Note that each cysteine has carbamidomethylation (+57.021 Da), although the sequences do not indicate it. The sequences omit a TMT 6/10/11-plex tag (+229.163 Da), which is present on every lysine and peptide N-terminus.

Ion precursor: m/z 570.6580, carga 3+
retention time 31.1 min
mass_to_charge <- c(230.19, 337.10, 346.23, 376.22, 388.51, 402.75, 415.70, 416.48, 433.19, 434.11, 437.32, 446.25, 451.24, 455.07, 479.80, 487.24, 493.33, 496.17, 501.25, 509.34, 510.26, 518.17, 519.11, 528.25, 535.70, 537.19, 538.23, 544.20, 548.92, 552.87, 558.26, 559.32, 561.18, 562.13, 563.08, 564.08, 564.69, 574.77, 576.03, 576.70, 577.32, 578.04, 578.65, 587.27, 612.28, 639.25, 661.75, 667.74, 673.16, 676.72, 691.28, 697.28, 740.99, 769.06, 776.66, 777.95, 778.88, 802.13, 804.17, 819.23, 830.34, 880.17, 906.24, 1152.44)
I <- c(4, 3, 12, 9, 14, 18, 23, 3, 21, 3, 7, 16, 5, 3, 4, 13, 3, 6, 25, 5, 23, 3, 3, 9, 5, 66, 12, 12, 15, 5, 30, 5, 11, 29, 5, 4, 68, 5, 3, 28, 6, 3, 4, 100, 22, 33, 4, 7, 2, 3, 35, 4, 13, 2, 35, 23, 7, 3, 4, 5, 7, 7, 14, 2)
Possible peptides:
#1 LGHPGLSQEEGK (secure, 99%)
Elemental formula: C69[13C]8H126N18[15N]2O23
Mass error: +0.5 ppm
Explained intensity: 59%
Cleavages seen: 6 of 11
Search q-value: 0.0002
From protein: Liprin-alpha 4 (Ppfia4, B8QI36)
Measured neutral mass: 1708.952 Da
Residues whose order the peaks leave open: L1-H3, P4-L6, Q8-E9
Peak annotations:
* 376.22 = y1
* 433.19 = y2
* 562.13 = y3
* 819.23 = y5
* 906.24 = y6
* 587.27 = y9^2
* 537.19 = b3
* 402.75 = b6^2
* 446.25 = b7^2
* 574.77 = b9^2
* 639.25 = b10^2
* 667.74 = b11^2
* 544.20 = y3-18
* 519.11 = b3-18
* 346.23 = b5^2 or y4^2
* 501.25 = b8-18^2 or y7-18^2
* 510.26 = y7^2 or b8^2
* 691.28 = y4 or b5
* 564.69 = parent-18^3
* 434.11 = y2 13C
* 538.23 = b3 13C
* 563.08 = y3 13C

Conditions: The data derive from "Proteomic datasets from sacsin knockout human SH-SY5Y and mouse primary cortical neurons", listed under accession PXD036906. Origin (species): Mus musculus. The enzyme used for digestion was trypsin. Fragmentation was done with CID. Fragment m/z values are accurate only to about 0.5.